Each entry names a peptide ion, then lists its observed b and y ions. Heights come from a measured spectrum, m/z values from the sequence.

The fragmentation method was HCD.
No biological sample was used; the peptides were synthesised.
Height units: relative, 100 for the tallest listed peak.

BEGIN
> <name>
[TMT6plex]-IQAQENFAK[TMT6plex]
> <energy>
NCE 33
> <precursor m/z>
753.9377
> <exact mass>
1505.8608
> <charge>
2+
m/z (Th)	Abund	Annotation
343.254	100	b1
376.276	57	y1
447.313	36	y2
471.313	64	b2
542.350	29	b3
594.381	21	y3
670.409	21	b4
708.424	29	y4
799.451	21	b5
837.467	21	y5
913.494	14	b6
965.525	14	y6
1036.562	21	y7
1060.562	7	b7
1131.600	14	b8
1164.621	29	y8
END

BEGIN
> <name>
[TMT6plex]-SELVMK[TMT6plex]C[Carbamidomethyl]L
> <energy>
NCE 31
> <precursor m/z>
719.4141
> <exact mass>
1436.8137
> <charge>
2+
m/z (Th)	Abund	Annotation
317.202	23	b1
446.245	79	b2
559.329	85	b3
573.852	88	b6^2
649.390	46	y3
653.867	53	b7^2
658.397	100	b4
780.431	100	y4
789.438	52	b5
879.499	60	y5
992.583	90	y6
1121.626	32	y7
END

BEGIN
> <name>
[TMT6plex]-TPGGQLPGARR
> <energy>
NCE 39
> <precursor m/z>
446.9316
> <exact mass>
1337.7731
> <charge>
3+
m/z (Th)	Abund	Annotation
175.119	71	y1
230.143	2	y4^2
278.669	93	y5^2
331.218	66	b1
335.211	11	y6^2
399.241	9	y7^2
402.257	2	y3
427.751	2	y8^2
456.262	6	y9^2
459.279	15	y4
485.292	43	b3
504.789	79	y10^2
542.314	64	b4
556.331	89	y5
582.838	8	b10^2
669.415	6	y6
670.372	100	b5
783.456	9	b6
854.495	1	y8
911.517	1	y9
1008.570	1	y10
END

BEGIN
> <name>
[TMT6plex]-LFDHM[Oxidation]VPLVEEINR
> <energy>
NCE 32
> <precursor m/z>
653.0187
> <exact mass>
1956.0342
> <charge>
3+
m/z (Th)	Abund	Annotation
175.119	3	y1
289.162	1	y2
343.254	1	b1
371.708	69	b4^2
402.246	4	y3
445.226	100	b5^2
485.272	15	y8^2
490.323	2	b2
494.760	23	b6^2
531.289	7	y4
543.286	2	b7^2
599.828	2	b8^2
605.350	29	b3
660.331	13	y5
742.409	16	b4
759.400	18	y6
872.484	10	y7
889.444	6	b5
969.536	93	y8
988.512	5	b6
1068.605	9	y9
END

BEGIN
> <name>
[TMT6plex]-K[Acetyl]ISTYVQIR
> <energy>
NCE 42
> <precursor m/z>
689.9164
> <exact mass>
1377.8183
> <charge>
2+
m/z (Th)	Abund	Annotation
175.119	87	y1
288.203	24	y2
400.276	100	b1
416.262	8	y3
513.360	28	b2
600.392	21	b3
678.393	10	y5
701.440	34	b4
779.441	7	y6
864.503	33	b5
866.473	17	y7
963.571	17	b6
979.557	17	y8
1091.630	8	b7
END

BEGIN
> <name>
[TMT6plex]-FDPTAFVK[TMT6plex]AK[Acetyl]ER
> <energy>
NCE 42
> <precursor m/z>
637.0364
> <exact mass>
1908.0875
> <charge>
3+
m/z (Th)	Abund	Annotation
175.119	36	y1
304.162	4	y2
377.239	18	b1
451.785	3	y5^2
474.267	4	y3
492.266	100	b2
501.319	3	y6^2
545.304	9	y4
574.853	4	y7^2
589.318	2	b3
610.372	5	y8^2
660.896	4	y9^2
682.903	8	b8^2
690.366	6	b4
709.422	60	y10^2
718.421	3	b9^2
761.403	10	b5
766.935	4	y11^2
803.474	2	b10^2
867.995	3	b11^2
902.562	5	y5
908.472	5	b6
1001.630	4	y6
1007.540	3	b7
1148.699	4	y7
1219.736	3	y8
1320.784	1	y9
1417.836	1	y10
END

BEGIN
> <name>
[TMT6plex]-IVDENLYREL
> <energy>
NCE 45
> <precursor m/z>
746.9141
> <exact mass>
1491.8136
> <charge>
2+
m/z (Th)	Abund	Annotation
132.102	9	y1
261.145	1	y2
343.254	100	b1
417.246	15	y3
442.323	38	b2
526.256	6	y8^2
557.350	83	b3
580.309	11	y4
686.392	50	b4
693.393	5	y5
800.435	60	b5
807.436	10	y6
913.519	8	b6
936.479	21	y7
1051.505	3	y8
1150.574	5	y9
END